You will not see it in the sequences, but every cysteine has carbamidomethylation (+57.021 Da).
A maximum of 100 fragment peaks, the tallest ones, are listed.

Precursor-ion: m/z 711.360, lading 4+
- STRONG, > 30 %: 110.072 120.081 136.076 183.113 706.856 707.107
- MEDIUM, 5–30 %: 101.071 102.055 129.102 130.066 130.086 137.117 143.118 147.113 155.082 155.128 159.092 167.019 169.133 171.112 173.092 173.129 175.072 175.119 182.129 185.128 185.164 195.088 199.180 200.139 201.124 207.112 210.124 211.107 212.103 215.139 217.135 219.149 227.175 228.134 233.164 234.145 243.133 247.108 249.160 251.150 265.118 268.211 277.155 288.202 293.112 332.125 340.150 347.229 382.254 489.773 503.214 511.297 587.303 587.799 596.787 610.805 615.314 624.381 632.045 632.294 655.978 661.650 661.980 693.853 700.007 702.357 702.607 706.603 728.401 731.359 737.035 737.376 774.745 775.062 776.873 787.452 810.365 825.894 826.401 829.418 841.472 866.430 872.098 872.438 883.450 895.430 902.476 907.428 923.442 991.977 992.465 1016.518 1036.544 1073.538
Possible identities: {"QVEYLLIHGTADDNVHFQQSAQISK selected as M+1": "90%"}
Formula: C125H193N35O41 | Calculated monoisotopic mass: 2840.4093 Da | Source protein: Dipeptidyl peptidase 4 (DPP4, P27487) | Order taken from the database: Q1-V2, E3-Y4, G9-D13, N14-V15, F17-Q19, S20-Q22
Ion assignments: 101.071 [a1], 102.055 [imm E], 110.072 [imm H], 120.081 [imm F], 129.102 [y1-H2O], 130.086 [y1-NH3], 136.076 [imm Y], 147.113 [y1], 155.082 [internal TA-H2O], 173.092 [internal TA], 173.129 [internal IS-CO], 183.113 [internal IS-H2O], 195.088 [internal HG], 199.180 [internal LL-CO], 200.139 [a2], 201.124 [internal IS], 210.124 [b2-H2O], 211.107 [b2-NH3], 227.175 [internal LL], 228.134 [b2], 234.145 [y2], 249.160 [internal YL-CO], 251.150 [internal IH], 265.118 [internal EY-CO], 277.155 [internal YL], 293.112 [internal EY], 340.150 [b3-NH3], 347.229 [y3], 489.773 [b8-H2O 2+], 503.214 [b4-NH3], 587.303 [y10 2+], 587.799 [y10 2+ iso1], 615.314 [b5-H2O], 661.650 [y18 3+], 661.980 [y18 3+ iso1], 693.853 [y12 2+], 706.603 [precursor-H2O 4+], 706.856 [precursor-NH3 4+], 707.107 [precursor-NH3 4+ iso1], 728.401 [b6-H2O], 737.035 [b19 3+], 737.376 [b19 3+ iso1], 774.745 [y21 3+], 776.873 [b14-NH3 2+], 826.401 [b15-NH3 2+], 841.472 [b7-H2O], 872.098 [y23 3+], 872.438 [y8-NH3], 923.442 [y17 2+], 991.977 [y18 2+], 1036.544 [y9]

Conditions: Species: Homo sapiens. Cleaved with trypsin. Fragmentation by HCD.